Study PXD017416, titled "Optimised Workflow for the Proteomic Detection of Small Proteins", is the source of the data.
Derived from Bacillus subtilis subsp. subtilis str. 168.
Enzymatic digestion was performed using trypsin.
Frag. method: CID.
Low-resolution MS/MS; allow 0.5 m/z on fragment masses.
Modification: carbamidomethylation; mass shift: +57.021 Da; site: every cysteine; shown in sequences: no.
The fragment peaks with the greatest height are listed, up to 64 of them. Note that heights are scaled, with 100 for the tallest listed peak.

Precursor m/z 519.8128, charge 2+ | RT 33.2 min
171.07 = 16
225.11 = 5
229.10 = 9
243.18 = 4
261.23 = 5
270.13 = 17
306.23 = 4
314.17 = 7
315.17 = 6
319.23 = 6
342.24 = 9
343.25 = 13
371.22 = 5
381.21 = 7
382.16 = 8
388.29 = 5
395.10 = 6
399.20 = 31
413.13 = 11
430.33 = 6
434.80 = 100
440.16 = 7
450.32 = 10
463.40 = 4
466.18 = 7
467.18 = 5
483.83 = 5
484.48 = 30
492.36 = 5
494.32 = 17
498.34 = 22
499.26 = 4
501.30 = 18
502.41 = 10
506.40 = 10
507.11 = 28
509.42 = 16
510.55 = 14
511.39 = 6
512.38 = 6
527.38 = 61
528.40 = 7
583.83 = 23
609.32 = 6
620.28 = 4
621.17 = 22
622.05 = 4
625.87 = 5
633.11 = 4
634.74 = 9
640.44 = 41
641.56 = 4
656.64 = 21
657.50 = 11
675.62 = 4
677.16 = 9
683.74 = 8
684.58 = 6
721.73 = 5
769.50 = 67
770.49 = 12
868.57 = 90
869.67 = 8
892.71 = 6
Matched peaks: {"b2": 171.07, "y2-NH3": 229.10, "b3": 270.13, "y3": 343.25, "a4": 371.22, "b4-H2O": 381.21, "b4": 399.20, "y4": 430.33, "y8++": 434.80, "y9++": 484.48, "b5-H2O": 494.32, "y5-H2O": 509.42, "b5": 512.38, "y5": 527.38, "y5 isotope": 528.40, "b6": 609.32, "y6": 640.44, "y6 isotope": 641.56, "y7": 769.50, "y7 isotope": 770.49, "y8": 868.57, "y8 isotope": 869.67}
Plausible peptides:
1. AVVEIPSPVK, probability 99%
PTMs: none | Precursor error: -1.0 ppm | Intensity explained: 60% | From protein: Dihydrolipoyllysine-residue acetyltransferase component of pyruvate dehydrogenase complex (pdhC, P21883) | Measured neutral mass: 1037.611 Da